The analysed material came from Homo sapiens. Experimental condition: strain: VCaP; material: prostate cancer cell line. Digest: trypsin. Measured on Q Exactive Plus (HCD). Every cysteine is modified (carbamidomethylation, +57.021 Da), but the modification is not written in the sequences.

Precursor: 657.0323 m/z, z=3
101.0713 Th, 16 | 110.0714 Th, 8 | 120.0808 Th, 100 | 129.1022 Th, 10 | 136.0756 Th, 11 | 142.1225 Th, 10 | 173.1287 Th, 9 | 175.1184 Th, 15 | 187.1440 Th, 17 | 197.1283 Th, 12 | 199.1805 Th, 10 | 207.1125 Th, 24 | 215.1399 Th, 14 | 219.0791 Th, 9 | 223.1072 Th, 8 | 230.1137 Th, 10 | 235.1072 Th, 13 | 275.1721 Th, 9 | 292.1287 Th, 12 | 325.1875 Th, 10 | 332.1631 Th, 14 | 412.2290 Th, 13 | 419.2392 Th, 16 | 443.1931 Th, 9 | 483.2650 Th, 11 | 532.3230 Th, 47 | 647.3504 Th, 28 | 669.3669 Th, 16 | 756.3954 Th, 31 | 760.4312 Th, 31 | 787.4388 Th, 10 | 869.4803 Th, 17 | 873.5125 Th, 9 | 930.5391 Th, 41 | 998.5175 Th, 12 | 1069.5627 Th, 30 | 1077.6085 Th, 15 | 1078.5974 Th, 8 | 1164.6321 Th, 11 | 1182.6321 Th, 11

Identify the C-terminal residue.
K, that is, lysine.

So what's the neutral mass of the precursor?
1968.075 Da [(m/z − 1.00728) × 3].

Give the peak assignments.
y2 +QK = 275.1721, y3 +H = 412.2290, y4 +A = 483.2650, y6 +SV = 669.3669, y7 +S = 756.3954, y8 +I = 869.4803, y9 +E = 998.5175, y10 +A = 1069.5627, y11 +L = 1182.6321, b2 +LT = 215.1399, b7 = 787.4388, y1-H2O = 129.1022, y11-H2O = 1164.6321, b2-H2O = 197.1283, b3-H2O = 325.1875, a2 = 187.1440, int(LAM[Oxidation]) = 332.1631, imm(Q) = 101.0713, imm(H) = 110.0714

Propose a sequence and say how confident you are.
LTQLAM[Oxidation]LLAEISSVAHQK
Est. probability: 99%
Looks chimeric with: FSFGLLDLPFR, 2+, precursor 656.36. Ions: y1 = 175.1184, b2 = 235.1072, y3 = 419.2392, y4 = 532.3230, y5 = 647.3504, y6 = 760.4312, y7 = 873.5125, y8 = 930.5391, y9 = 1077.6085